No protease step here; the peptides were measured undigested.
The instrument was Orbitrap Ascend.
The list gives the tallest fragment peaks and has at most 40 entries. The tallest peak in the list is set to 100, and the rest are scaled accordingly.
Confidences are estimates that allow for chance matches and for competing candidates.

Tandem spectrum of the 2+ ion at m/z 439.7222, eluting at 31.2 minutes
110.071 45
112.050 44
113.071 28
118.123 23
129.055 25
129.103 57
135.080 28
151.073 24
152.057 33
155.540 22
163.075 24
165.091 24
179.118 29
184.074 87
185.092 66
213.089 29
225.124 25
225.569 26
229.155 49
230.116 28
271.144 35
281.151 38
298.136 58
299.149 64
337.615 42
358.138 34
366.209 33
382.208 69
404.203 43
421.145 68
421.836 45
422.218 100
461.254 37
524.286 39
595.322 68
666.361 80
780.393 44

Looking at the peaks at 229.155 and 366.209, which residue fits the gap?
Peak-to-peak difference 137.054; matches histidine (H), residue mass 137.059.

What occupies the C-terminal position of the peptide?
Leucine or isoleucine, L/I.

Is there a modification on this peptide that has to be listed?
None.

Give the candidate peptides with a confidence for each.
DPAAASHPL, 99%

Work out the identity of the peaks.
y2 +PL = 229.16, y3 +H = 366.21, y5 +AS = 524.29, y6 +A = 595.32, y7 +A = 666.36, y8²⁺ +P = 382.21, b2 +DP = 213.09, a2 = 185.09, internal AAS = 230.12, H immonium = 110.07